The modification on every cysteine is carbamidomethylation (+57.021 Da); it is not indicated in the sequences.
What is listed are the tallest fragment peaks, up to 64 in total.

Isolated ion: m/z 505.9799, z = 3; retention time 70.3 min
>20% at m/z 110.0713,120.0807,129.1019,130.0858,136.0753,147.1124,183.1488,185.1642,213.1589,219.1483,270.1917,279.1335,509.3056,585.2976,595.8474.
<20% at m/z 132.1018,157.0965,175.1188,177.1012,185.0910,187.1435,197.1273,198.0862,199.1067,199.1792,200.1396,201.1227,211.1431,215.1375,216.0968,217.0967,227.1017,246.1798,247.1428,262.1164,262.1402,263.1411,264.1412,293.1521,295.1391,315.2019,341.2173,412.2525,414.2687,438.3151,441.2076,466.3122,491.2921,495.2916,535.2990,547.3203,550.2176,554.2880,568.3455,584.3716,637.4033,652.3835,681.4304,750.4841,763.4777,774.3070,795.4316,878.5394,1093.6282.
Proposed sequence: VLIPSQQIKPPPAK
Confidence in the match: very strong
Molecular formula: C71H122N18O18; Calculated monoisotopic mass: 1514.9184 Da; Matched intensity: 42%; Bonds covered: 10 of 13; Neutral mass: 1514.918 Da; Order not fixed by the main ion series: V1-L2, S5-Q6, P12-A13
Peak identities: 147.1124 y1 +K; 315.2019 y3 +PA; 412.2525 y4 +P; 509.3056 y5 +P; 637.4033 y6 +K; 750.4841 y7 +I; 878.5394 y8 +Q; 1093.6282 y10 +SQ; 547.3203 y10 2+; 595.8474 y11 2+ +P; 652.3835 y12 2+ +I; 213.1589 b2 +VL; 129.1019 y1-H2O; 130.0858 y1-NH3; 200.1396 y2-H2O; 201.1227 y2-NH3; 495.2916 y9-NH3 2+; 185.1642 a2; 441.2076 int. PSQQ; 554.2880 int. PSQQI

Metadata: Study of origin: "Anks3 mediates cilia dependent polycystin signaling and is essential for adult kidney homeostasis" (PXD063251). Species sampled: Mus musculus. Recorded for this sample: strain: Pkd1 flox/flox; Pax8rtTA; TetOCre; material: primary kidney cell culture; extract: anti-Anks3 immunoprecipitate, 75 kDa gel band. Digestion of the proteins employed trypsin. Instrument: Q Exactive Plus.